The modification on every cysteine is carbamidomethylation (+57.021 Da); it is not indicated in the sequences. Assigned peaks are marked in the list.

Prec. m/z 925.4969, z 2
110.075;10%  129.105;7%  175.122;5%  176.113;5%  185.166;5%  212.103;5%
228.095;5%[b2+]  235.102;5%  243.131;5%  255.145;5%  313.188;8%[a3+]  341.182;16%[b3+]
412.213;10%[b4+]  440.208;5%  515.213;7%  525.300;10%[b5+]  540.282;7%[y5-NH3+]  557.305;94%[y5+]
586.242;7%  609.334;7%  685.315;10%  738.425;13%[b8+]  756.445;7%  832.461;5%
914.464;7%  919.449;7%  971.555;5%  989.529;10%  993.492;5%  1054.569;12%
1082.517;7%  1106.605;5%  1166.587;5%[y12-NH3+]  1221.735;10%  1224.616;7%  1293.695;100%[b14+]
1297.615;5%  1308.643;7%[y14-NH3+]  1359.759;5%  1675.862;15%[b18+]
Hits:
- (+42.01)-ANLAIAAAAAAARDPAVDR (0.90)
Monoisotopic mass: 1848.9806 Da
Mass error: -0.7 ppm
Bonds covered: 7 of 18
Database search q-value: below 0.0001
Residues the ladder does not order: A1-N2, A9-D14, P15-D18

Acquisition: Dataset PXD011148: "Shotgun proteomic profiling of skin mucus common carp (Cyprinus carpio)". The sample is from Cyprinus carpio. Proteins were subjected to digestion with trypsin. The data come from TripleTOF 5600.